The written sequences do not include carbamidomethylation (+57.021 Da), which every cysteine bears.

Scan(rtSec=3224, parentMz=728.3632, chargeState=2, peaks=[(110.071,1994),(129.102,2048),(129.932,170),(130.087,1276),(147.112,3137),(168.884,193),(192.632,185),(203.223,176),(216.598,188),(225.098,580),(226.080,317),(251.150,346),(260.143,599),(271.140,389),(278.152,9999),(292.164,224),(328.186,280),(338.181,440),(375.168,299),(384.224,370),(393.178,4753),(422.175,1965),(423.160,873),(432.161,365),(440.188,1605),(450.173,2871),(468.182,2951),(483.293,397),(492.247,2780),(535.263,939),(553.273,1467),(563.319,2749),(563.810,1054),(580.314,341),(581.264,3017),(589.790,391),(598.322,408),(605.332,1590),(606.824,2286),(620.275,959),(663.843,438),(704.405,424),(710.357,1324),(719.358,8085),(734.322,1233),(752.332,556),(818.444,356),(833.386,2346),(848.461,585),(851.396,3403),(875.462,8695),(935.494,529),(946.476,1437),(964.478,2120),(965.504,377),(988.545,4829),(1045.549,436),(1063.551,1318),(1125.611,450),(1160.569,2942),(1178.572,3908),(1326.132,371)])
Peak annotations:
y1 +K: 147.11
y2 +M: 278.15
y3 +D: 393.18
y4 +V: 492.25
y5 +L: 605.33
y6 +V: 704.41
y7 +N: 818.44
y8 +G: 875.46
y9 +L: 988.55
y10 +H: 1125.61
y11^2 +S: 606.82
y12^2 +N: 663.84
b4: 468.18
b5 +L: 581.26
b7 +GN: 752.33
b8 +V: 851.40
b9 +L: 964.48
b10 +V: 1063.55
b11 +D: 1178.57
b11^2: 589.79
y1-H2O: 129.10
y1-NH3: 130.09
y2-H2O: 260.14
y3-H2O: 375.17
b2-H2O: 226.08
b4-H2O: 450.17
b6-H2O: 620.28
b7-H2O: 734.32
b8-H2O: 833.39
b9-H2O: 946.48
b10-H2O: 1045.55
b11-H2O: 1160.57
a4: 440.19
a5: 553.27
precursor-H2O^2: 719.36
int SH: 225.10
int HL: 251.15
int GNV: 271.14
int LVD: 328.19
int SHL: 338.18
int LGNV: 384.22
imm(H): 110.07
First choice: ENSHLGNVLVDMK, probability 99%
Chemical formula: C61H102N18O21S
Precursor mass error: -4.7 ppm
Explained intensity: 87%
Bond coverage: 12 of 12
Protein match: Multivesicular body subunit 12B (MVB12B, Q9H7P6)
Neutral mass: 1454.712 Da

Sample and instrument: The analysed material came from Homo sapiens. Cleaved with trypsin. The experiment used HCD for fragmentation.